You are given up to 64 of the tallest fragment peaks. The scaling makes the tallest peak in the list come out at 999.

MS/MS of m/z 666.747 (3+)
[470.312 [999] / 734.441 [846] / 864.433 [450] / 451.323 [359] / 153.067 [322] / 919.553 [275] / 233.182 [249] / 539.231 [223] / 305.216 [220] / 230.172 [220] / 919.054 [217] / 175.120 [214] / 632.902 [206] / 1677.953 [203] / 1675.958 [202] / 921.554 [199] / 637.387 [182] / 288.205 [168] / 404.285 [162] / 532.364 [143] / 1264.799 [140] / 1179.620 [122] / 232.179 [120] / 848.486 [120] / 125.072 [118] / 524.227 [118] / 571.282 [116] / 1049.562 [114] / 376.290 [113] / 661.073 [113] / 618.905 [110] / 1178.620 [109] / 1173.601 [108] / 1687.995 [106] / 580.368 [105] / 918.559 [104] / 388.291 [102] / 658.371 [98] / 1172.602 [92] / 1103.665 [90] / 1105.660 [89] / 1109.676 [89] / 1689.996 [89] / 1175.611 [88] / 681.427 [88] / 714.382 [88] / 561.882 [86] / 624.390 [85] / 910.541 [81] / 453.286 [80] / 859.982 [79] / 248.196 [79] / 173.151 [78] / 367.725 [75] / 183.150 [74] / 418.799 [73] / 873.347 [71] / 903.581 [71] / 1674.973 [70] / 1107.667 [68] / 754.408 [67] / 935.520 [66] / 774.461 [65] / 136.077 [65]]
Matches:
1. [+304.2071]-VK[+304.2071]LNSNPGEK[+304.2071], near certain
Calculated mass: 1997.2091 Da
Bond coverage: 9 of 9
Protein match: Neuronal vesicle trafficking-associated protein 2 (Nsg2, P47759)
Residues: 2-11
Precursor neutral mass: 1997.219 Da
Assignments:
ion	m/z
y4	734.441
y1	451.323
intact tag	305.216
b6^2	632.902
y3	637.387
b1	404.285
b4^2	532.364
b6	1264.799
y5	848.486
y7	1049.562
a1	376.290
parent-NH3^3	661.073
y2	580.368
b7^2	681.427
b6-NH3^2	624.390
y4^2	367.725
b2^2	418.799
y6	935.520
b9^2	774.461

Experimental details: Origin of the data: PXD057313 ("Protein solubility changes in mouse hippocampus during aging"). Sample from Mus musculus. Sample details: run type: fraction series; material: hippocampus; fraction: 20. The peptides result from digestion with trypsin. Instrument: Orbitrap Exploris 480; fragmentation: HCD.